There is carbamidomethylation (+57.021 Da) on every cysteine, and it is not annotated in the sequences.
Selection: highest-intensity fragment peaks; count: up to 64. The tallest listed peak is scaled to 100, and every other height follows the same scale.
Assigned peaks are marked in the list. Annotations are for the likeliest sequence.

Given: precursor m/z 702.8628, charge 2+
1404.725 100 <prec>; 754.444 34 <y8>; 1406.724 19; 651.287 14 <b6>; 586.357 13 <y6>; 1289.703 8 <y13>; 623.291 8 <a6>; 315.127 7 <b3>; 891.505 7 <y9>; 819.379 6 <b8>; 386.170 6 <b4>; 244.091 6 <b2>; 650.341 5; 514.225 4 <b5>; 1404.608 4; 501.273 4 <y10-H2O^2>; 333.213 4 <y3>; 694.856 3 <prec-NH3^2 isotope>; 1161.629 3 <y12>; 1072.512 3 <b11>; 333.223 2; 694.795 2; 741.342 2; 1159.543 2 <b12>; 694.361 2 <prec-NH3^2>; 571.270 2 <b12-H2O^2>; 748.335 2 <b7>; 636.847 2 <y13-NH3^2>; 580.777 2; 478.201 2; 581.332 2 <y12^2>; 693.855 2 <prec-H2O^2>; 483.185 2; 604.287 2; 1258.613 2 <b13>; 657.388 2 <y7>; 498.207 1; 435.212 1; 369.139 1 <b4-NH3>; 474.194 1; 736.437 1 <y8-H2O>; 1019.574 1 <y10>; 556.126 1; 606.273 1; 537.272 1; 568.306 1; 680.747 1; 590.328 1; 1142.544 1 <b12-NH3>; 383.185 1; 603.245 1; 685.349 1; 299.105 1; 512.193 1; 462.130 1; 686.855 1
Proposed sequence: DQAAQHPAPGVSVK - 0.99
Chemical formula: C60H97N19O20
Theoretical neutral mass: 1403.7157 Da
Precursor mass error: -3.3 ppm
Explained intensity: 81%
Bonds covered: 11 of 13
Protein match: Cation/multidrug efflux pump, AcrB family (acrB3, A0A0H3C7I8)
Residues: 833-846

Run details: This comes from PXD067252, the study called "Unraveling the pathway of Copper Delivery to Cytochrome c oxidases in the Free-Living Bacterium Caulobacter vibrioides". Sample origin: Caulobacter vibrioides NA1000. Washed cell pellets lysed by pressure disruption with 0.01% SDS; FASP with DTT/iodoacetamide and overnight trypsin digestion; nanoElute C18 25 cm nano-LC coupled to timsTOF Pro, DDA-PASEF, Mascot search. Digestion was done with trypsin. Spectrometer: timsTOF Pro.